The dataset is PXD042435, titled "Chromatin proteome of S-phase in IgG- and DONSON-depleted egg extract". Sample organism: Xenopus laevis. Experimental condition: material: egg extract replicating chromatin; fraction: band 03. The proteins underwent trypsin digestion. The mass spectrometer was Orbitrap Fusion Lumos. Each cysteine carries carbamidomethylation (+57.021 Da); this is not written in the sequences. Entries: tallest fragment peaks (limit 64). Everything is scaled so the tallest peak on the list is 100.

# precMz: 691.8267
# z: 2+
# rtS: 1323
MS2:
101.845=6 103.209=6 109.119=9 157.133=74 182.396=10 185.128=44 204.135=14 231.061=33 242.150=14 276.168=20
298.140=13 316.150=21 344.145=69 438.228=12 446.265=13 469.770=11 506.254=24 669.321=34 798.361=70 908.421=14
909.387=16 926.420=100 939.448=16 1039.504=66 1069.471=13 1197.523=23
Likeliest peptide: DDILQEYTETR 0.99
Formula: C58H91N15O24
Monoisotopic mass: 1381.6361 Da
Mass error: +2.0 ppm
Explained intensity: 63%
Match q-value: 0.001
Neutral mass: 1381.639 Da
Order not fixed by the main ion series: T8-E9, T10-R11
Annotation:
m/z 926.420: y7
m/z 798.361: y6
m/z 344.145: b3
m/z 1039.504: y8
m/z 669.321: y5
m/z 231.061: b2
m/z 506.254: y4
m/z 316.150: a3
m/z 276.168: y2
m/z 909.387: y7-NH3
m/z 242.150: int. LQ